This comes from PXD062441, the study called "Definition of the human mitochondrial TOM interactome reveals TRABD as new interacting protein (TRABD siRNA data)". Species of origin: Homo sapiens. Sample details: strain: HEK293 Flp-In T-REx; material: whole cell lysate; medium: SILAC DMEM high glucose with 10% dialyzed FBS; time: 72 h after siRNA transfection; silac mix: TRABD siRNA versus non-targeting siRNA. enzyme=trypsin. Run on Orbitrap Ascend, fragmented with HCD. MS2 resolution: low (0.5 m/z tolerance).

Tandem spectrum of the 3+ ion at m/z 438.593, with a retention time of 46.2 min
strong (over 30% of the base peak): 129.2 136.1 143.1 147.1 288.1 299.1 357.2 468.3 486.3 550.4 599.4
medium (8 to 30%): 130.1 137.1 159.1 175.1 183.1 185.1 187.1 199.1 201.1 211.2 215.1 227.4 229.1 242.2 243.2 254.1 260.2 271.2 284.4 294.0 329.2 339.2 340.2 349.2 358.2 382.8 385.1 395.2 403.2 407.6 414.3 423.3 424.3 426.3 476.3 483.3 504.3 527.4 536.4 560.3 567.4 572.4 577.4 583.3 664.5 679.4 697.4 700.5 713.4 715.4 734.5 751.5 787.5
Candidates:
  (cam)-IKDLSTIEPLK: 0.35
  (cam)-LKDISTLEPLK: 0.35
These differ only by I and L, which have the same mass.
Interpreted peaks for the leading candidate: y3 = 357.2 | y4-H2O = 468.3 | a1 = 143.1 | y1-H2O = 129.2 | y1 = 147.1 | b2 = 299.1 | y4 = 486.3 | y5 = 599.4 | y2 = 260.2 | y6 = 700.5 | b6 = 715.4 | b3 = 414.3 | y3-NH3 = 340.2 | b4 = 527.4 | y7 = 787.5 | y2-H2O = 242.2 | y10^2+ = 572.4 | y3-H2O = 339.2